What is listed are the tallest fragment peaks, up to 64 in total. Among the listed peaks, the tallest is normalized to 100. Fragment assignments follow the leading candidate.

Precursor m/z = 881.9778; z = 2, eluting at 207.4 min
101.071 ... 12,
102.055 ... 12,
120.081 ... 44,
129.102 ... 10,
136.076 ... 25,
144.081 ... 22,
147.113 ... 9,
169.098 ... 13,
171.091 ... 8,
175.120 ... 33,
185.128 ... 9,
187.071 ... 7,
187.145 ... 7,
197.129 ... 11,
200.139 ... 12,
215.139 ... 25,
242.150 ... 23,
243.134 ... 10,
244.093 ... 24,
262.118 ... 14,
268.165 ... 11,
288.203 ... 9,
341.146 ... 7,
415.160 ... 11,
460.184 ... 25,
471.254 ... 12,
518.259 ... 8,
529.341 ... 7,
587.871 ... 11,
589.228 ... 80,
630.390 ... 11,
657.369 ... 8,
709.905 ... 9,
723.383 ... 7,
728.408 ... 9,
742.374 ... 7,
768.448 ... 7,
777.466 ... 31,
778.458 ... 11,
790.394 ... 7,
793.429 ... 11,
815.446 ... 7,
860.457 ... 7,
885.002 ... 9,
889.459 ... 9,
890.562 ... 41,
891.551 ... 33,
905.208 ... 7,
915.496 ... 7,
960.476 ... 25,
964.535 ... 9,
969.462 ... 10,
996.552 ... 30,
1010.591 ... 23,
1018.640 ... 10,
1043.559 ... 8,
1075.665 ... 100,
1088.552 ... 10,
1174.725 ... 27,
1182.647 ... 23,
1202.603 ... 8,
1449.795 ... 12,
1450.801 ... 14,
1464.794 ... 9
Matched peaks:
y1 +R: 175.120
y2 +L: 288.203
y4 +QI: 529.341
y5 +T: 630.390
y6 +F: 777.466
y8 +KL: 1018.640
y9 +G: 1075.665
y10 +V: 1174.725
y10++: 587.871
b4: 460.184
b5 +E: 589.228
b9-NH3: 969.462
QI internal: 242.150
NE internal: 244.093
FN internal: 262.118
Imm-Q: 101.071
Imm-E: 102.055
Imm-F: 120.081
Call: (-17.03)-QSFNEVGKLFTQILR 0.99
Mods: cyclisation to pyroglutamate on the N-terminus; Elemental formula: C81H127N21O23; Monoisotopic mass: 1761.9414 Da; Share of listed intensity explained: 45%; Protein: Ras-related protein R-Ras (RRAS, P10301); Location: 114-128; Species: Homo sapiens

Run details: Material from Homo sapiens was analysed. Peptides were generated by digestion with trypsin. Fragmentation was done with HCD.